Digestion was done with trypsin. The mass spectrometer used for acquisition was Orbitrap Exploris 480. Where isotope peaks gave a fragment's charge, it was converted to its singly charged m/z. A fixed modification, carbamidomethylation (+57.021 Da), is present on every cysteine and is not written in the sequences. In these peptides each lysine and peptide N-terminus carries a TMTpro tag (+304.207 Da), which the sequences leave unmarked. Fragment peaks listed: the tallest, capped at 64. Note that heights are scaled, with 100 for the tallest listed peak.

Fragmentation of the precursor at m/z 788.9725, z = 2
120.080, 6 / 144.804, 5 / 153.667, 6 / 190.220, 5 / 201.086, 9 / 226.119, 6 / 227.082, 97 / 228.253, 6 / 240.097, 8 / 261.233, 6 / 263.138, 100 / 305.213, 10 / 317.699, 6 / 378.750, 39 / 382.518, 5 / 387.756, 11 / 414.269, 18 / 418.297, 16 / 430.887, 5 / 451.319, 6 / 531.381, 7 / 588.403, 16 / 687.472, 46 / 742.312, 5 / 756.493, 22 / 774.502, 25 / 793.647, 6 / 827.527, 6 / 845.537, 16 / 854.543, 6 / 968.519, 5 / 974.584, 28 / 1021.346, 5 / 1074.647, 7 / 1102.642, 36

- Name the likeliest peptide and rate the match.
  LLGVSAEQVLPF
Estimated confidence: 90%
Also possible: nothing close

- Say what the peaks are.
    263.138 y2
  687.472 b4
  1102.642 b8
  974.584 b7
  774.502 b5
  756.493 b5-H2O
  588.403 b3
  418.297 b1
  845.537 b6
  305.213 tag ion
  201.086 int. AE
  1074.647 a8
  531.381 b2
  827.527 b6-H2O
  120.080 Imm-F

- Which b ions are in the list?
  b1, b2, b3, b4, b5, b6, b7 and b8.

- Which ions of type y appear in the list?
  y2.

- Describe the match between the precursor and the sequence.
  With a calculated m/z of 788.9671, the error comes to +6.8 ppm.

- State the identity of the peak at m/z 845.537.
  At m/z 845.537: b6, corresponding to the first 6 residues (LLGVSA), charge 1+.